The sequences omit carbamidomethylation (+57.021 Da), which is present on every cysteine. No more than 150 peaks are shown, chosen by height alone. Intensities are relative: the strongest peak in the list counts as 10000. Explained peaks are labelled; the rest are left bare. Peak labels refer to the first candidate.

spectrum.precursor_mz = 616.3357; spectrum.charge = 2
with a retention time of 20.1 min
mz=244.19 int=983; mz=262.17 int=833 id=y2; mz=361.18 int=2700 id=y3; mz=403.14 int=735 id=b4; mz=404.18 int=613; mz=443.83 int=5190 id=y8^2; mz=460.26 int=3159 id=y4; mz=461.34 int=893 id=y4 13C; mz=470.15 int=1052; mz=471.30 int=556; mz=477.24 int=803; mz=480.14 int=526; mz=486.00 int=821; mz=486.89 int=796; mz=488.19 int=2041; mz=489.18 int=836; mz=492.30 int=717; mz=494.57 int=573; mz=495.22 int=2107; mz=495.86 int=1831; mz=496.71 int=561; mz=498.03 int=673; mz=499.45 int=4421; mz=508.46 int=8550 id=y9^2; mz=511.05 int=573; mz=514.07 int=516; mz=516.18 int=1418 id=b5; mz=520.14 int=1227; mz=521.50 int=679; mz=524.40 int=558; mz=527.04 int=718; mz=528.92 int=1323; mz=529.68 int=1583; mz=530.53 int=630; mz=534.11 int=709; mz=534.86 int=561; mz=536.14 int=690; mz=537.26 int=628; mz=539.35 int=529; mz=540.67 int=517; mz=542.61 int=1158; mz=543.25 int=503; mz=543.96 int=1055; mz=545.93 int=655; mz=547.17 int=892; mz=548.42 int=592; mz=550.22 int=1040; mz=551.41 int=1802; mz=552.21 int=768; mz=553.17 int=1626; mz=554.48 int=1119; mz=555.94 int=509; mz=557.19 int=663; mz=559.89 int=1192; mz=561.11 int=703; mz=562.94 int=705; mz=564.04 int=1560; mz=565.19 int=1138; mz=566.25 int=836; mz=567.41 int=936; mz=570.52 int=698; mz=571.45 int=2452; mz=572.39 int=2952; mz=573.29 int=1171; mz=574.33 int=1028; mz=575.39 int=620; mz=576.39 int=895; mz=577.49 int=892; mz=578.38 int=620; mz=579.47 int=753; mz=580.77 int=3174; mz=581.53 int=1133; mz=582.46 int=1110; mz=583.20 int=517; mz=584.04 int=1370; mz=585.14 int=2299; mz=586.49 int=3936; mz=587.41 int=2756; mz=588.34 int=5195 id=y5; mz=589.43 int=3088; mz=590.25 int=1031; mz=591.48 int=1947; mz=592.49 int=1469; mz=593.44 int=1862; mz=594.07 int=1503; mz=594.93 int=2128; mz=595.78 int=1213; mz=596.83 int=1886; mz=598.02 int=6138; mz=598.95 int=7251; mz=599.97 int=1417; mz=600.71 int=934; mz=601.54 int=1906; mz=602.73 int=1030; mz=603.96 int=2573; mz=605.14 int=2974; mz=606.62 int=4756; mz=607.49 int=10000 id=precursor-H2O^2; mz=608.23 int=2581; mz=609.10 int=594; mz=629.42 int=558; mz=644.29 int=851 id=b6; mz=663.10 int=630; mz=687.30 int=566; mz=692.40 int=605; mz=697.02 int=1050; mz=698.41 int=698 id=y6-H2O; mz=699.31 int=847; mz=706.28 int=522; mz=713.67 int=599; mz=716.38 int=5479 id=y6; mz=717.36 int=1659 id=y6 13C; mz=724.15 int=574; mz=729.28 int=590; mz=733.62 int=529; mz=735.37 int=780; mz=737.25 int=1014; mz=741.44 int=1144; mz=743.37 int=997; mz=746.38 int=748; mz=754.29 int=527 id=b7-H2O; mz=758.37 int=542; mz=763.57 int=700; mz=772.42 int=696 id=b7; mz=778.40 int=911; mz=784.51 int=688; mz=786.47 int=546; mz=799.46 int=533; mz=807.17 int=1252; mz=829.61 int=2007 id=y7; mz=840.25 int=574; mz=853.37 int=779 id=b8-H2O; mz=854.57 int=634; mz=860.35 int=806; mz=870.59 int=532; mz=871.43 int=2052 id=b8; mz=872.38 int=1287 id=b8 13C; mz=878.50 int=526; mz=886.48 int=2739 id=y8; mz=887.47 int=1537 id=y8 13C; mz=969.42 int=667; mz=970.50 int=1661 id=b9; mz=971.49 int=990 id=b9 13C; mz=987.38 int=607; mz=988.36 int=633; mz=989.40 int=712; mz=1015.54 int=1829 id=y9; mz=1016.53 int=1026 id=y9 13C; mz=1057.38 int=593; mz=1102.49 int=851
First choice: SEEGLQKVVSR - 99%
Elemental formula: C51H90N16O19; Calculated mass: 1230.6568 Da; Mass error: +0.0 ppm; Matched intensity: 30%; Cleavages seen: 8 of 10; Species: Mus musculus; Neutral mass: 1230.657 Da; Stretches of unproven order: S1-E2, S10-R11

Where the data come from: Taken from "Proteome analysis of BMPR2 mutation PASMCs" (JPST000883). Organism of origin: Mus musculus. Recorded for this sample: material: pulmonary artery smooth muscle cells; genotype: BMPR2 mutant, PERK conditional knockout; treatment: hypoxia. Proteins were digested with trypsin. Spectrometer: Orbitrap Fusion ETD. The fragment scans are low resolution (about ±0.5 m/z).